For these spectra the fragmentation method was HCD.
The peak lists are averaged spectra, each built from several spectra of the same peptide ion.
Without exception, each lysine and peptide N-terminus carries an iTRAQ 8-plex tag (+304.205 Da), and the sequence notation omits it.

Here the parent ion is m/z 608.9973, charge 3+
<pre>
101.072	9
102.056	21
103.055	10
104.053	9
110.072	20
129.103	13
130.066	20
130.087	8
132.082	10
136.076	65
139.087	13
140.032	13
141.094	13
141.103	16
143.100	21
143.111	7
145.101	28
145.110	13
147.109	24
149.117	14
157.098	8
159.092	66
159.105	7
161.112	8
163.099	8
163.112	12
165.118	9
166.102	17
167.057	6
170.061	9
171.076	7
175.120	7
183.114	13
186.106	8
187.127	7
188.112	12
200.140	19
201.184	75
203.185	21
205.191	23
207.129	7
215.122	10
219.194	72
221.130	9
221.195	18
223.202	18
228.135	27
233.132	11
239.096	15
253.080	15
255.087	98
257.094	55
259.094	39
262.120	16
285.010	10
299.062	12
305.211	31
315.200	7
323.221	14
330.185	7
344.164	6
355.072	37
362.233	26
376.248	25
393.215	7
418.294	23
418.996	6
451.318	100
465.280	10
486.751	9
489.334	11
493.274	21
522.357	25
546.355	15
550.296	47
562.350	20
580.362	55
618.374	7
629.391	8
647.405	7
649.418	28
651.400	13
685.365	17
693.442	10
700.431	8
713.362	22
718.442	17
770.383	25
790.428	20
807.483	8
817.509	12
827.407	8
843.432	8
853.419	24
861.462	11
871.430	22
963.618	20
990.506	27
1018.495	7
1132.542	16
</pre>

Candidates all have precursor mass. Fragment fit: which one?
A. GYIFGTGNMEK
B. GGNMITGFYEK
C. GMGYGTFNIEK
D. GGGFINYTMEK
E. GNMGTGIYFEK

C
Ion types: b and y; matched: 3 for A, 3 for B, 12 for C, 3 for D and 3 for E.

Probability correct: 99%
Peak annotations: 102.06 [imm E], 104.05 [imm M], 136.08 [imm Y], 305.21 [whole tag], 362.23 [b1], 451.32 [y1], 465.28 [a2], 493.27 [b2], 550.30 [b3], 562.35 [y2-H2O], 580.36 [y2], 685.37 [a4], 693.44 [y3], 713.36 [b4], 770.38 [b5], 807.48 [y4], 843.43 [a6], 853.42 [b6-H2O], 871.43 [b6], 990.51 [a7], 1018.50 [b7], 1132.54 [b8]